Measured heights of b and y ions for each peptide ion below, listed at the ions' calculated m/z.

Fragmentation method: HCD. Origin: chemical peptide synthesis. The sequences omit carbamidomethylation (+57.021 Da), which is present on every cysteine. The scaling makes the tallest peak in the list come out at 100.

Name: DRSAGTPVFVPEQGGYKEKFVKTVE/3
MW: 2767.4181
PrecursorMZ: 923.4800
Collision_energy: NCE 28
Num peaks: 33
148.060 6 y1
247.129 9 y2
272.135 4 b2
343.167 31 b7(2+)
348.177 6 y3
359.167 3 b3
392.701 20 b8(2+)
466.235 37 b9(2+)
476.271 34 y4
515.769 8 b10(2+)
554.324 5 y9(2+)
564.296 3 b11(2+)
575.340 7 y5
588.274 28 b6
692.877 5 y12(2+)
721.357 3 b14(2+)
722.408 5 y6
756.906 8 y13(2+)
784.395 87 b8
821.428 4 y14(2+)
850.503 10 y7
869.954 52 y15(2+)
895.447 3 b17(2+)
919.488 8 y16(2+)
931.463 85 b9
959.968 6 b18(2+)
979.546 6 y8
1024.016 5 b19(2+)
1030.532 100 b10
1107.641 4 y9
1211.132 4 b22(2+)
1256.627 7 b12
1384.747 4 y12

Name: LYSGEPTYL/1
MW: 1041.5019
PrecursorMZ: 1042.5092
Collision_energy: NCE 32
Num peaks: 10
277.155 12 b2
295.165 53 y2
364.187 4 b3
396.213 10 y3
421.208 2 b4
493.266 100 y4
550.251 9 b5
748.351 6 b7
911.415 4 b8
929.425 1 y8

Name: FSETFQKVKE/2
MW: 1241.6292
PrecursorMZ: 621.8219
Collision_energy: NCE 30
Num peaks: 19
148.060 20 y1
235.108 82 b2
276.155 93 y2
364.150 13 b3
375.224 18 y3
389.727 5 y6(2+)
440.250 22 y7(2+)
465.198 19 b4
503.319 52 y4
504.772 38 y8(2+)
548.295 100 b9(2+)
631.377 41 y5
740.325 10 b6
778.446 66 y6
868.420 16 b7
879.493 89 y7
967.488 79 b8
1008.536 67 y8
1095.583 55 b9

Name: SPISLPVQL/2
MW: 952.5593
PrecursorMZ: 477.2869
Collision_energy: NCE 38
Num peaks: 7
132.102 99 y1
185.092 34 b2
260.160 18 y2
298.176 70 b3
385.208 58 b4
498.292 100 b5
595.345 23 b6

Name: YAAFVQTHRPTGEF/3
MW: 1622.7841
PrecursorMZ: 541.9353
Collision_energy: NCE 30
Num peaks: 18
166.086 19 y1
235.108 38 b2
306.145 7 b3
472.733 2 y8(2+)
536.762 9 y9(2+)
550.251 12 y5
586.296 22 y10(2+)
659.831 30 y11(2+)
680.340 3 b6
695.349 100 y12(2+)
706.352 10 y6
729.860 8 b13(2+)
730.868 61 y13(2+)
843.411 14 y7
944.458 19 y8
1072.517 14 y9
1074.548 2 b9
1171.601 4 b10

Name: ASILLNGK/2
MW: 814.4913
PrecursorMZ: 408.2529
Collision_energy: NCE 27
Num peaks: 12
147.113 3 y1
159.076 19 b2
204.134 9 y2
272.160 9 b3
272.676 1 y5(2+)
318.177 26 y3
329.218 8 y6(2+)
385.245 2 b4
431.261 59 y4
544.345 100 y5
657.429 39 y6
744.461 15 y7

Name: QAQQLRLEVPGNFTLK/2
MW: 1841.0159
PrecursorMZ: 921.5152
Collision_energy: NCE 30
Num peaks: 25
147.113 18 y1
200.103 2 b2
260.197 16 y2
328.162 4 b3
361.245 15 y3
508.313 7 y4
569.304 2 b5
622.356 2 y5
667.862 5 b12(2+)
725.405 4 b6
741.397 9 b13(2+)
776.430 65 y7
791.920 9 b14(2+)
821.967 7 y14(2+)
848.462 4 b15(2+)
857.486 2 y15(2+)
875.499 11 y8
967.532 34 b8
1066.600 100 b9
1117.625 3 y10
1220.675 5 b11
1334.718 9 b12
1481.786 6 b13
1582.834 10 b14
1695.918 6 b15

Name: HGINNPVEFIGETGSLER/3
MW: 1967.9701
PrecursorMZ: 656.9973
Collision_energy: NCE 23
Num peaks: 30
175.119 3 y1
304.162 3 y2
317.159 16 b6(2+)
366.693 19 b7(2+)
417.246 3 y3
422.215 2 b4
431.214 41 b8(2+)
481.251 5 y9(2+)
504.278 7 y4
504.749 37 b9(2+)
536.258 24 b5
554.785 5 y10(2+)
561.299 43 y5
589.801 9 b11(2+)
619.307 1 y11(2+)
654.323 4 b12(2+)
662.347 18 y6
704.846 6 b13(2+)
717.367 1 y13(2+)
732.379 12 b7
791.389 16 y7
831.410 3 y15(2+)
848.411 100 y8
861.421 44 b8
961.495 13 y9
1008.490 41 b9
1108.563 8 y10
1121.574 6 b10
1178.595 1 b11
1237.606 13 y11

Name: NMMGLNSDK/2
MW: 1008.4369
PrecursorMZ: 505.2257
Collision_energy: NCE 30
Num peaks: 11
147.113 9 y1
246.091 28 b2
262.140 3 y2
349.172 9 y3
377.131 9 b3
448.204 12 y8(2+)
463.215 14 y4
576.299 8 y5
633.320 72 y6
764.361 100 y7
895.401 7 y8